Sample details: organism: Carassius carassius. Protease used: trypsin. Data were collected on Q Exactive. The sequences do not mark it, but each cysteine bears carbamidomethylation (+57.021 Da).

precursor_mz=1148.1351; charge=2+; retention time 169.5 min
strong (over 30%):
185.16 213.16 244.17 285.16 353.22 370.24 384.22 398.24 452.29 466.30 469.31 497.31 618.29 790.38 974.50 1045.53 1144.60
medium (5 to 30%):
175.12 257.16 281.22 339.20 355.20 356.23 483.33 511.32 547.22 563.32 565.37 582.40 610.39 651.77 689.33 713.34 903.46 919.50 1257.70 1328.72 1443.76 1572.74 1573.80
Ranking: {"VLLGGGLLEDAIVAAITAMNEPK": "almost certain"}
Mods: none; Calculated monoisotopic mass: 2294.2556 Da; Cleavages seen: 14 of 22; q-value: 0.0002; Precursor neutral mass: 2294.256 Da; Order taken from the database: V1-L2, L3-G6, L8-E9, M19-E21, P22-K23
Annotated peaks: a2 (185.16), b2 (213.16), y2 (244.17), int LGGG (285.16), y3-H2O (355.20), a6 (469.31), b6 (497.31), a7 (582.40), b7 (610.39), y5 (618.29), y6 (689.33), y7 (790.38), y8 (903.46), y18-H2O 2+ (919.50), y9 (974.50), y10 (1045.53), y11 (1144.60), y12 (1257.70), y13 (1328.72), y14 (1443.76)